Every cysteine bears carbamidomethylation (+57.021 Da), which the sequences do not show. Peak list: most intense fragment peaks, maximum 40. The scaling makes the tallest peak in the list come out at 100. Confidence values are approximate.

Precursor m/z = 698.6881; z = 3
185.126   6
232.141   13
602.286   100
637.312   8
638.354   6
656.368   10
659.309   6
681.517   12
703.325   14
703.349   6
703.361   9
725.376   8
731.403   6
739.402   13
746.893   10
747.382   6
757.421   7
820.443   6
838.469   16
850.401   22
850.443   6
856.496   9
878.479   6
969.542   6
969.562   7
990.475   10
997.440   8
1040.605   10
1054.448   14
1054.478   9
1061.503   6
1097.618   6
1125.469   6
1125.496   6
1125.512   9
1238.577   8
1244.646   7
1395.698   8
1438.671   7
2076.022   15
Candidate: IATEAGITVIAGM[Oxidation]FTPTGDGR (99%)
Elemental formula: C90H148N24O31S
Calculated monoisotopic mass: 2093.0463 Da
Bond coverage: 11 of 20
Fragment annotation: y2 +GR at 232.14 | y6 at 602.29 | y7 +T at 703.35 | y8 +F at 850.40 | y9 +M[Oxidation] at 997.44 | y10 +G at 1054.45 | y11 +A at 1125.50 | y12 +I at 1238.58 | y19 3+ at 637.31 | b2 +IA at 185.13 | b7 at 656.37 | b8 +T at 757.42 | b10 +VI at 969.56 | b11 +A at 1040.61 | b12 +G at 1097.62 | b13 +M[Oxidation] at 1244.65 | y11-CH4SO at 1061.50 | b7-H2O at 638.35 | b8-H2O at 739.40 | b9-H2O at 838.47

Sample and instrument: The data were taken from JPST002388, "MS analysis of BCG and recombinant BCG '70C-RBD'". Sample conditions: organism: Mycobacterium bovis BCG; medium: Sauton medium; extract: SDS-PAGE gel band, in-gel trypsin digest. Peptides were generated by digestion with trypsin. The measurements were made on TripleTOF 5600.